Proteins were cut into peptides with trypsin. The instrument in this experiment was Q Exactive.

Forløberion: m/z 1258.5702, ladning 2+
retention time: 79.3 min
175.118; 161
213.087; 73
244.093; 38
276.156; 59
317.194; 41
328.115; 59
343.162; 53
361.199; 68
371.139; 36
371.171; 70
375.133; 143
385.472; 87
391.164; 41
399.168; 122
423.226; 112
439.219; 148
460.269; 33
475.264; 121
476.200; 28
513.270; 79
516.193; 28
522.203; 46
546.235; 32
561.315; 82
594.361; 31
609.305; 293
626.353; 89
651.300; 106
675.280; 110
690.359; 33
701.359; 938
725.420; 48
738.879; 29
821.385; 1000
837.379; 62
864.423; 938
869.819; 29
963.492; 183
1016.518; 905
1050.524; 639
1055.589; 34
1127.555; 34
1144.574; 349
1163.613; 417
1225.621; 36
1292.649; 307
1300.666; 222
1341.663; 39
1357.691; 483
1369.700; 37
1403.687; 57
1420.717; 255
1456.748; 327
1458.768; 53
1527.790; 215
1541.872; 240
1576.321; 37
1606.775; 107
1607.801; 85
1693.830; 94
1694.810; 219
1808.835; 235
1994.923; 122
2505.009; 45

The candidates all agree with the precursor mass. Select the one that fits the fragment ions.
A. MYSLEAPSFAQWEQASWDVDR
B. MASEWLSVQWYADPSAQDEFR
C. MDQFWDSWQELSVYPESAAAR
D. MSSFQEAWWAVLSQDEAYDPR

(C)
Matched b and y fragment ions: 1 for A, 1 for B, 16 for C and 1 for D.

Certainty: 0.99
Interpreted peaks:
y1 175.118
DQ internal 244.093
y3 317.194
b3 375.133
DQF internal 391.164
y5 475.264
b4 522.203
y7 701.359
y8 864.423
y9 963.492
y10 1050.524
y11 1163.613
y12 1292.649
y13-NH3 1403.687
y13 1420.717
y14 1606.775
y15 1693.830
y16 1808.835
y17 1994.923